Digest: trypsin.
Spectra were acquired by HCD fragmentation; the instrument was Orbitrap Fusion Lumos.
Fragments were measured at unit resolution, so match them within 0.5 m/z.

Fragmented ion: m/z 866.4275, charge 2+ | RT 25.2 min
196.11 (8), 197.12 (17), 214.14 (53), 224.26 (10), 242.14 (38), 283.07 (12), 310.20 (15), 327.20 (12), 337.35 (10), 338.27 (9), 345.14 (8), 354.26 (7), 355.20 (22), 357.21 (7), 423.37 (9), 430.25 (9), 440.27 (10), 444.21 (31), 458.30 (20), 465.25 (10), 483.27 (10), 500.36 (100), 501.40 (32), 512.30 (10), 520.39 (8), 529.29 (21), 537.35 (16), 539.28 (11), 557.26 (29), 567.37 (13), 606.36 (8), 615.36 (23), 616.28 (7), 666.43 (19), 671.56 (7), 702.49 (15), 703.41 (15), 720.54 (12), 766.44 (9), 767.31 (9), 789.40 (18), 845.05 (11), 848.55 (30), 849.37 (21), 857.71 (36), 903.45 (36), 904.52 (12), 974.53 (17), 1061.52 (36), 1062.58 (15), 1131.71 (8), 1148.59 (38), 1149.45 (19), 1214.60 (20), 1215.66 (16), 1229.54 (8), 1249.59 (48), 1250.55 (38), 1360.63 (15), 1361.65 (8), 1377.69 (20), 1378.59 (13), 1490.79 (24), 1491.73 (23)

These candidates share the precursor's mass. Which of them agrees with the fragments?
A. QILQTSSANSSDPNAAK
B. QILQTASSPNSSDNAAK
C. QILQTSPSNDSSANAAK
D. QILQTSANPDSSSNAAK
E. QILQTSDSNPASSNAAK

A fits best.

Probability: 99%
Labelled peaks: 214.14 [a2], 224.26 [b2-H2O], 242.14 [b2], 327.20 [a3], 337.35 [b3-H2O], 355.20 [b3], 465.25 [b4-H2O], 483.27 [b4 or y5-NH3], 500.36 [y5], 501.40 [y5 isotope], 567.37 [b5-NH3], 615.36 [y6], 616.28 [y6 isotope], 671.56 [b6], 702.49 [y7], 789.40 [y8], 857.71 [parent-H2O 2+], 903.45 [y9], 904.52 [y9 isotope], 974.53 [y10], 1061.52 [y11], 1062.58 [y11 isotope], 1131.71 [y12-NH3], 1148.59 [y12], 1149.45 [y12 isotope], 1214.60 [b12-H2O], 1215.66 [b12-H2O isotope], 1249.59 [y13], 1250.55 [y13 isotope], 1360.63 [y14-NH3], 1361.65 [y14-NH3 isotope], 1377.69 [y14], 1378.59 [y14 isotope], 1490.79 [y15], 1491.73 [y15 isotope]